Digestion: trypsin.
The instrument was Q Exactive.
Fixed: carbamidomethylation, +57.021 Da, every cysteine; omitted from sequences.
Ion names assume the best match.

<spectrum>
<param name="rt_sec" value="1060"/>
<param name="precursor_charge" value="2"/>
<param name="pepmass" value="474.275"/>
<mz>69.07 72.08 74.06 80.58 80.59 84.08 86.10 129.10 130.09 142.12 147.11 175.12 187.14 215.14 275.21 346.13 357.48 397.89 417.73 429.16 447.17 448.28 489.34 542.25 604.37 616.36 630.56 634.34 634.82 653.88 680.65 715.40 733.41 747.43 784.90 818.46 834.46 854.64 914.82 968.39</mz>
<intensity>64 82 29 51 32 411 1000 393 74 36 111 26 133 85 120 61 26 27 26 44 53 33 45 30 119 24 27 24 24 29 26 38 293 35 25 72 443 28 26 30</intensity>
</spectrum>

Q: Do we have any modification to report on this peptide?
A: No.

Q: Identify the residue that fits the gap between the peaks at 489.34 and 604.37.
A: It works out to 115.03, which fits aspartate (D) (residue mass 115.03).

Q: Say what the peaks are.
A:
  147.11 y1 +K
  275.21 y2 +K
  489.34 y4 +TI
  604.37 y5 +D
  733.41 y6 +E
  834.46 y7 +T
  417.73 y7 2+
  215.14 b2 +IT
  129.10 y1-H2O
  130.09 y1-NH3
  715.40 y6-H2O
  542.25 b5-H2O
  187.14 a2
  346.13 TED internal
  447.17 TEDT internal
  74.06 T immonium
  84.08 K-NH3 immonium
  86.10 L/I immonium

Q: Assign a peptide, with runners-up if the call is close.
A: ITEDTIKK
Certainty: secure, 99%

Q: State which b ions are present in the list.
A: b2.

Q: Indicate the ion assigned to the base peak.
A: You are looking at L/I immonium at m/z 86.10, which corresponds to the immonium ion of leucine or isoleucine.

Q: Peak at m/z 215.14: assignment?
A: That peak, m/z 215.14, is b2: the first 2 residues (IT), charge 1+.